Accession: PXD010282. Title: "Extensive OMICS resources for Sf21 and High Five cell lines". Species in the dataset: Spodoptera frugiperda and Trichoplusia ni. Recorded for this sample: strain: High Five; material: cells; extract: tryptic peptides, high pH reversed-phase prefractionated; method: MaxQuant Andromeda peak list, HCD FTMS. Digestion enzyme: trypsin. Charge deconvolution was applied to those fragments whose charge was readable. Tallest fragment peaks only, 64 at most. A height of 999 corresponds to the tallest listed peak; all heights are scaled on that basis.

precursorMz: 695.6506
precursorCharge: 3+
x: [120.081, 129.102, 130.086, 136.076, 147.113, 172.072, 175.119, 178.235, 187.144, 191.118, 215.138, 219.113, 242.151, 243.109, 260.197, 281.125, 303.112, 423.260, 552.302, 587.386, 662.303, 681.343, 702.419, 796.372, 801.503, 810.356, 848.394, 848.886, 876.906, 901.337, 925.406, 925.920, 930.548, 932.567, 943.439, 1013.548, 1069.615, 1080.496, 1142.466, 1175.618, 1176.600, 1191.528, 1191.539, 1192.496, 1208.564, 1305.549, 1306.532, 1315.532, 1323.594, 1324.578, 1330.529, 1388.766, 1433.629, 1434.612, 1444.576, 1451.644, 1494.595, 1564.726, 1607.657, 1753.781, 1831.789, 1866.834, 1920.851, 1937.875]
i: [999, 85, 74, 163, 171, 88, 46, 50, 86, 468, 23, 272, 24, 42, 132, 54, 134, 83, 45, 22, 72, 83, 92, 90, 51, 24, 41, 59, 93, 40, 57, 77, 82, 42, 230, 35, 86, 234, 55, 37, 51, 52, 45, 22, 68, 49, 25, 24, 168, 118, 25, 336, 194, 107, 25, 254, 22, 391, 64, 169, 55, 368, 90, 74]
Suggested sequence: FANGMLQDQHFDEEYIK (confident, 99%)
Elemental formula: C93H133N23O30S
Matched intensity: 72%
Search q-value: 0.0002
Organism: Trichoplusia ni
Precursor neutral mass: 2083.930 Da
Ion assignments:
m/z 120.08: F immonium
m/z 129.10: y1-H2O
m/z 130.09: y1-NH3
m/z 136.08: Y immonium
m/z 147.11: y1
m/z 172.07: internal-NG
m/z 191.12: a2
m/z 219.11: b2
m/z 242.15: internal-LQ
m/z 243.11: internal-ANG
m/z 260.20: y2
m/z 303.11: internal-NGM
m/z 423.26: y3
m/z 552.30: y4
m/z 662.30: y10(2+)
m/z 681.34: y5
m/z 796.37: y6
m/z 848.39: y13(2+)
m/z 876.91: y14(2+)
m/z 925.41: y15-NH3(2+)
m/z 943.44: y7
m/z 1080.50: y8
m/z 1191.53: y9-NH3
m/z 1208.56: y9
m/z 1323.59: y10
m/z 1433.63: y11-H2O
m/z 1434.61: y11-NH3
m/z 1451.64: y11
m/z 1564.73: y12
m/z 1866.83: y15
m/z 1937.88: y16